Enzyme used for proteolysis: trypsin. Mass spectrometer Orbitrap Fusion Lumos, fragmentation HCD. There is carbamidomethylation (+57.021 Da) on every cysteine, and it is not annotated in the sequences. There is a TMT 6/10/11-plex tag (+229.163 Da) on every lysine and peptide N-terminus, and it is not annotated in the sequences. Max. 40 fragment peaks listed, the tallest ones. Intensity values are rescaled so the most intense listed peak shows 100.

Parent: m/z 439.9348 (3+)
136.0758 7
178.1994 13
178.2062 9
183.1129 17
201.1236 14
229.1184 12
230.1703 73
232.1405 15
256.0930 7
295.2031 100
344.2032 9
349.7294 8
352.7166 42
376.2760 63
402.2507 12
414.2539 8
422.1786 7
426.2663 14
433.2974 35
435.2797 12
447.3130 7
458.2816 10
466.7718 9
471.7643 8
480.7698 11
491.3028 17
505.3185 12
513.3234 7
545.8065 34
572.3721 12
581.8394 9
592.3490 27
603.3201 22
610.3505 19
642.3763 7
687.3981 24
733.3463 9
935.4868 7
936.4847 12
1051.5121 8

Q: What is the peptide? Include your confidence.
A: RGPSVTDK
Certainty: firm
Alternatives: n/a

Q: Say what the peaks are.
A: 230.1703 intact tag | 376.2760 y1 | 414.2539 b6(2+) | 426.2663 b2-NH3 | 466.7718 y7(2+) | 471.7643 b7(2+) | 491.3028 y2 | 592.3490 y3 | 610.3505 b4-NH3

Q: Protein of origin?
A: Peptidyl-prolyl cis-trans isomerase C (Ppic, P30412), residues 32 to 39.

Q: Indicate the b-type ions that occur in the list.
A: b6 and b7.